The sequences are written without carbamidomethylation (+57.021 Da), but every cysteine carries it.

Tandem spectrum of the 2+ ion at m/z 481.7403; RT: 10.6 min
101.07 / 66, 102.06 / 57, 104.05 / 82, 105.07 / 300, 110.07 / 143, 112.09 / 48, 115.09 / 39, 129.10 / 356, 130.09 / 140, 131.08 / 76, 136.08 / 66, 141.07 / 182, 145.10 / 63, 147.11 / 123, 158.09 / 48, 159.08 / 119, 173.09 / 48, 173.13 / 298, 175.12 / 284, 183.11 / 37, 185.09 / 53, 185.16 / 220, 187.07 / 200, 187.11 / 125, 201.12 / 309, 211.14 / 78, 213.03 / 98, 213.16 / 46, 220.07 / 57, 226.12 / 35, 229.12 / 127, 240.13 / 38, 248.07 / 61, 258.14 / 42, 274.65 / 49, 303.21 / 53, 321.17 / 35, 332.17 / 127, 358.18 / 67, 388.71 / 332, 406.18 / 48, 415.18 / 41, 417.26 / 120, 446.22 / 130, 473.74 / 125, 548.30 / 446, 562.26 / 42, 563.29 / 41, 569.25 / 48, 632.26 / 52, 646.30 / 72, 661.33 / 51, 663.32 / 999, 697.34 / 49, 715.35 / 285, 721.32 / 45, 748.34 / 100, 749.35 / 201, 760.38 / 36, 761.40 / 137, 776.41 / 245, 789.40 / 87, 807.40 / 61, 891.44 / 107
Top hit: ADIDMNKR
Reliability: 99%
Not ruled out: nothing close
Mods: none | Chemical formula: C38H67N13O14S | Theoretical neutral mass: 961.4651 Da | Explained intensity: 47% | Backbone bonds with an ion: 7 of 7 | Protein match: Small ribosomal subunit protein uS13 (LOC116300701, A0A6P8IFF3) | Location: 48-55 | Neutral mass: 961.466 Da | Order not shown by the fragments: none
Assignments:
104.05,immonium M
112.09,immonium R-NH3
158.09,y1-NH3
159.08,a2
175.12,y1
187.07,b2
201.12,int(DI-CO)
229.12,int(DI)
274.65,y4++
303.21,y2
332.17,y5++
388.71,y6++
415.18,b4
417.26,y3
446.22,y7++
548.30,y4
646.30,y5-NH3
663.32,y5
776.41,y6
891.44,y7

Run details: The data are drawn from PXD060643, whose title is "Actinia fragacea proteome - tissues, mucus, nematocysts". The sample under study is from Actinia fragacea. Conditions of this sample: material: nematocysts; extract: SDT buffer protein extract, trypsin digest. For digestion, trypsin was used. Measurements were performed with Q Exactive HF as the instrument.